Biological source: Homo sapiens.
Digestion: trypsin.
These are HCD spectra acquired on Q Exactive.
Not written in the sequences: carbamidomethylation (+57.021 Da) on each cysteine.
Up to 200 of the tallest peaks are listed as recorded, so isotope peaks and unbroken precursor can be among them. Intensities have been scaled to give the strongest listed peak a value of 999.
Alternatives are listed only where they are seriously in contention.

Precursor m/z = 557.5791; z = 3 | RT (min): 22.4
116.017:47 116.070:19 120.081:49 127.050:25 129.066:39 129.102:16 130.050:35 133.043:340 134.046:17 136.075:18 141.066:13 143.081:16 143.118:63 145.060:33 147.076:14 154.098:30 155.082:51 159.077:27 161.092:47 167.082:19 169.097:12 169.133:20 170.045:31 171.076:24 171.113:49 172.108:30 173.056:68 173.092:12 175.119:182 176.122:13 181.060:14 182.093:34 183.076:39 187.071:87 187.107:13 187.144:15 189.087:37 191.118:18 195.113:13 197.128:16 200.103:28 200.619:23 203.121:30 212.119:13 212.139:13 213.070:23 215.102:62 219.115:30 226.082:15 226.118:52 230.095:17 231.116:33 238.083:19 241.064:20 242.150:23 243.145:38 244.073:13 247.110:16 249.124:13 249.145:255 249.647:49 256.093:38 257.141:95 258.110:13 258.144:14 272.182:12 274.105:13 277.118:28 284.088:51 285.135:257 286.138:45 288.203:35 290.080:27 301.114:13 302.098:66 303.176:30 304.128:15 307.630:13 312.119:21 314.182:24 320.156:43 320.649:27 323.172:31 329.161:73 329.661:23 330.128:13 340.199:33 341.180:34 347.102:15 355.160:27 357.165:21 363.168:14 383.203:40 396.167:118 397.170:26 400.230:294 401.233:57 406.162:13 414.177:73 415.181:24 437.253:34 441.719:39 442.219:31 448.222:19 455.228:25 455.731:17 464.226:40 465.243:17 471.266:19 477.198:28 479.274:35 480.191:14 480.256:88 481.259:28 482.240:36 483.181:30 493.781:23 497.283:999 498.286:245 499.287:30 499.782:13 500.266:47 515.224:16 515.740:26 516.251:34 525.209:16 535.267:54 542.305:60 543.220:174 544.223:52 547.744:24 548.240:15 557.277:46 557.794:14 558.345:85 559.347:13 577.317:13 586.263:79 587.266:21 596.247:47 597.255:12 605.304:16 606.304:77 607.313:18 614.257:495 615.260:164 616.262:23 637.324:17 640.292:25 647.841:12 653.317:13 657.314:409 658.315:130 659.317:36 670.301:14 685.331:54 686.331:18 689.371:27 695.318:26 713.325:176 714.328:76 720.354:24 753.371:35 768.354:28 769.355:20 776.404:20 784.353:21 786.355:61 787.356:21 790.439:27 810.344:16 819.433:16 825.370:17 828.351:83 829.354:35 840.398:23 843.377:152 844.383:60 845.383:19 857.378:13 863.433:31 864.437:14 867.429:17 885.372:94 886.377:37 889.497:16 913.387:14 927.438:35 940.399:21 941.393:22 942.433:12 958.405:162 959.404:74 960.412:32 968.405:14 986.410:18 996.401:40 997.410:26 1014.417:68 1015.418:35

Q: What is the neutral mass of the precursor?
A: 1669.715 Da; that is (m/z − 1.00728) times 3.

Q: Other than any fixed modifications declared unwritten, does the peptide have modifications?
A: Nope.

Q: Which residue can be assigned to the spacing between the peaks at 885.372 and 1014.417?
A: Measured gap 129.045 versus residue mass 129.043: a match to glutamate (E).

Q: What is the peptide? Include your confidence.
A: HFEEAVDGECPPQR (prob. 0.99)

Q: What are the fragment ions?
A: immonium F (120.081); immonium C(cam) (133.043); immonium C(cam) isotope (134.046); int(AV-CO) (143.118); int(DG-CO) (145.060); int(GE-CO) (159.077); int(AV) (171.113); int(DG) (173.056); y1 (175.119); y1 isotope (176.122); int(GE) (187.071); int(VD-CO) (187.107); int(PP) (195.113); y3 2+ (200.619); int(VD) (215.102); int(PQ) (226.118); int(FE-CO) (249.124); y4 2+ (249.145); y4 2+ isotope (249.647); a2 (257.141); a2 isotope (258.144); int(FE) (277.118); int(DGE-H2O) (284.088); b2 (285.135); int(AVD) (286.138); int(EC) (290.080); int(DGE) (302.098); y2 (303.176); b5 2+ (307.630); int(EEA-H2O) (312.119); y5-NH3 2+ (320.649); int(PPQ) (323.172); y5 2+ (329.161); y5 2+ isotope (329.661); int(EEA) (330.128); int(GEC) (347.102); b6 2+ (357.165); y3-NH3 (383.203); b3-H2O (396.167); b3-H2O isotope (397.170); y3 (400.230); y3 isotope (401.233); int(FEE) (406.162); b3 (414.177); int(EAVD) (415.181); int(FEEA) (477.198); y4-H2O (479.274); y4-NH3 (480.256); y4-NH3 isotope (481.259); y4 (497.283); y4 isotope (498.286); y4 2nd isotope (499.287); a4 (515.224); b4-H2O (525.209); b4 (543.220); b4 isotope (544.223); a5 (586.263); a5 isotope (587.266); b5-H2O (596.247); b5-H2O isotope (597.255); b5 (614.257); b5 isotope (615.260); b5 2nd isotope (616.262); y5-NH3 (640.292); y5 (657.314); y5 isotope (658.315); y5 2nd isotope (659.317); a6 (685.331); a6 isotope (686.331); b6-H2O (695.318); b6 (713.325); b6 isotope (714.328); y6 (786.355); y6 isotope (787.356); b7-H2O (810.344); y7-H2O (825.370); b7 (828.351); b7 isotope (829.354); y7 (843.377); y7 isotope (844.383); y7 2nd isotope (845.383); a8 (857.378); b8 (885.372); b8 isotope (886.377); y8-H2O (940.399); y8 (958.405); y8 isotope (959.404); y8 2nd isotope (960.412); b9-H2O (996.401); b9-H2O isotope (997.410); b9 (1014.417); b9 isotope (1015.418)

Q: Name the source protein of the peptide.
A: Multifunctional protein CAD (CAD, P27708), residues 1365 to 1378.

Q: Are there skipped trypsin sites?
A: None present.

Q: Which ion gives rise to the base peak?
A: Peak at m/z 497.283, assigned y4: the last 4 residues (PPQR), charge 1+.

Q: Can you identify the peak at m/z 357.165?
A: The signal at m/z 357.165 corresponds to b6 2+, namely the first 6 residues (HFEEAV), charge 2+.